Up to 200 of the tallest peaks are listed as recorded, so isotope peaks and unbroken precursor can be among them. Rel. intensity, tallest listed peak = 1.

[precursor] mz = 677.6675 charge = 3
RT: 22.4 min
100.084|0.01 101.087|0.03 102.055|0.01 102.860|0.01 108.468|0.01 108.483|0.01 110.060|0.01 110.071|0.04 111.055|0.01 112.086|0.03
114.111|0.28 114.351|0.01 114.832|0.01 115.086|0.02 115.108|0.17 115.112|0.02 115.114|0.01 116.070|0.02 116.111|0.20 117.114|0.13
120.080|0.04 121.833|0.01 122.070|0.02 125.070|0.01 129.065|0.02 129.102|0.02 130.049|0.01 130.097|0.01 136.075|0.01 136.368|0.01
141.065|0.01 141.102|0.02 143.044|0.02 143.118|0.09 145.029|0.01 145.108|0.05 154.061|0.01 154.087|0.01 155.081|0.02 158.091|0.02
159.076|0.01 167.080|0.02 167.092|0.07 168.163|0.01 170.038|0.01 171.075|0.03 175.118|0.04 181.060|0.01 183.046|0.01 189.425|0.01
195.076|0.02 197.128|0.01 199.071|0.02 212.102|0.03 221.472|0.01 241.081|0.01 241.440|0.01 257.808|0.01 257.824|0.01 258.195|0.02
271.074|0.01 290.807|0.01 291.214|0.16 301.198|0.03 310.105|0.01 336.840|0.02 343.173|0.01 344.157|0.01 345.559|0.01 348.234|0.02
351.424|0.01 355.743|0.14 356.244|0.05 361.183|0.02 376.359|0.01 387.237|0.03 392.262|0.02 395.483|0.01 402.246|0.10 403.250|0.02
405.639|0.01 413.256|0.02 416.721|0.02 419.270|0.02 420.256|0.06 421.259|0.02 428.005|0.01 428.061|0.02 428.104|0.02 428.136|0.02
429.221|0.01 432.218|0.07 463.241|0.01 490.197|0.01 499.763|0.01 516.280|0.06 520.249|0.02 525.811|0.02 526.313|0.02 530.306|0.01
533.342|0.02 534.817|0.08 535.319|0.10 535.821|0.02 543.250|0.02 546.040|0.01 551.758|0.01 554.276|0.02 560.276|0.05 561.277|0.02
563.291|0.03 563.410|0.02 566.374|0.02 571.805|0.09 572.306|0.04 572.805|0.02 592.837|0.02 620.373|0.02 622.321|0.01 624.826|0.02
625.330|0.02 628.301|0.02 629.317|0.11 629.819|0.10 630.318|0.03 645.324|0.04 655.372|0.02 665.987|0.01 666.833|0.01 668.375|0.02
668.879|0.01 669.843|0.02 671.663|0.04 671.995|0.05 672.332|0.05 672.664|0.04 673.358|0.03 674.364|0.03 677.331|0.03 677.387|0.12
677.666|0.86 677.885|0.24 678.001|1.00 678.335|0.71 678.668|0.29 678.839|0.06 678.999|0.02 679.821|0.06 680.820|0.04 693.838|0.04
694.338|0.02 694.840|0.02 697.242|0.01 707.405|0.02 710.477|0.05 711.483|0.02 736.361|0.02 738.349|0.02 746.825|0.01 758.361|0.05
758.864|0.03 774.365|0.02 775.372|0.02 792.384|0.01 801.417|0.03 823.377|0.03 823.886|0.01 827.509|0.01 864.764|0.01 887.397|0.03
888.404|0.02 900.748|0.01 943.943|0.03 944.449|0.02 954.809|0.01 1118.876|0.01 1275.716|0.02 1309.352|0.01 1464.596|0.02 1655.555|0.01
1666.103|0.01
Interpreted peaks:
175.118	y1 +R
361.183	y2 +E[Carbamidomethyl]
432.218	y3 +A
560.276	y4 +Q
673.358	y5 +L
801.417	y6 +Q
571.805	y9++ +RGQ
629.317	y10++ +D
693.838	y11++ +E
758.361	y12++ +E
887.397	y14++ +EE
258.195	b1 +[iTRAQ4plex]-L
387.237	b2 +E
516.280	b3 +E
645.324	b4 +E
774.365	b5 +E
551.758	b8++ +DRG
679.821	b10++ +QQ
736.361	b11++ +L
158.091	y1-NH3
343.173	y2-H2O
344.157	y2-NH3
543.250	y4-NH3
563.291	y9-NH3++
671.663	prec-H2O+++
677.666	prec+++
102.055	immonium E
112.086	immonium R-NH3
145.108	whole tag
114.111	reporter
115.108	reporter
115.112	reporter
115.114	reporter
116.111	reporter
117.114	reporter
561.277	y4 isotope
572.306	y9++ isotope
572.805	y9++ 2nd isotope
629.819	y10++ isotope
630.318	y10++ 2nd isotope
671.995	prec-H2O+++ isotope
672.332	prec-H2O+++ 2nd isotope
672.664	prec-H2O+++ 3rd isotope
678.001	prec+++ isotope
678.335	prec+++ 2nd isotope
678.668	prec+++ 3rd isotope
694.338	y11++ isotope
694.840	y11++ 2nd isotope
758.864	y12++ isotope
775.372	b5 isotope
Candidate: [iTRAQ4plex]-LEEEEDRGQQLQAE[Carbamidomethyl]R (90%)
Modified residues: an iTRAQ 4-plex tag on the N-terminus and carbamidomethylation on E14; Chemical formula: C79[13C]3H135N26[15N]O33; Calculated monoisotopic mass: 2029.9787 Da; Intensity explained: 61%; Cleavages seen: 13 of 14; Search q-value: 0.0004; Neutral mass: 2029.981 Da; Order not shown by the fragments: R7-G8

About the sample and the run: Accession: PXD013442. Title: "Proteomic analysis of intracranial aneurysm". The specimen is from Homo sapiens. Sample details: material: brain vessel tissue; groups in itraq mix: control and three intracranial aneurysm subgroups (pooled). Digested with trypsin. Instrument and fragmentation method: LTQ Orbitrap, HCD.